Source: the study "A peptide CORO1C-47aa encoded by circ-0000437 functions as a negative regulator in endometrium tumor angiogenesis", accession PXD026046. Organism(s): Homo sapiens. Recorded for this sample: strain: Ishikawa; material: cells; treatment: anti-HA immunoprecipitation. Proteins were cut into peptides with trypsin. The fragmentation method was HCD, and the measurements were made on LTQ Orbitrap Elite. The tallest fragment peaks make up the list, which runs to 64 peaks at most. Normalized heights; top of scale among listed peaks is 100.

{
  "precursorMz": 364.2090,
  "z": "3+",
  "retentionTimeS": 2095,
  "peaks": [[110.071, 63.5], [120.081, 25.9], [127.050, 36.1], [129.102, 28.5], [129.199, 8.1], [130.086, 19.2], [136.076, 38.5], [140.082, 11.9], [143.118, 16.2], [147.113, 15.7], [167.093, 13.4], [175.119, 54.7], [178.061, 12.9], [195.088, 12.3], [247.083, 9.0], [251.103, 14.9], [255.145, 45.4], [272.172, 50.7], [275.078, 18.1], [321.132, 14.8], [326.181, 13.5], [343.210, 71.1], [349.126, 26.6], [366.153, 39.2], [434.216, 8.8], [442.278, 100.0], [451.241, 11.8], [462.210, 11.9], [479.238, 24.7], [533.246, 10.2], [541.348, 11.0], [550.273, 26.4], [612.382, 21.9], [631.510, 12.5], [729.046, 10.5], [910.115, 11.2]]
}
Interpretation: [Carbamidomethyl]-NGHLAVVAPR, probability 35% / NGH[Carbamidomethyl]LAVVAPR, probability 35%
The site of the modification is ambiguous.
Precursor neutral mass: 1089.605 Da
Fragment matches for the first candidate: 110.071 is imm(H); 167.093 is int(GH-28); 175.119 is y1; 195.088 is int(GH); 255.145 is y2-17; 272.172 is y2; 326.181 is y3-17; 343.210 is y3; 349.126 is b3-17; 366.153 is b3; 442.278 is y4; 451.241 is a4; 462.210 is b4-17; 479.238 is b4; 533.246 is b5-17; 541.348 is y5; 550.273 is b5; 612.382 is y6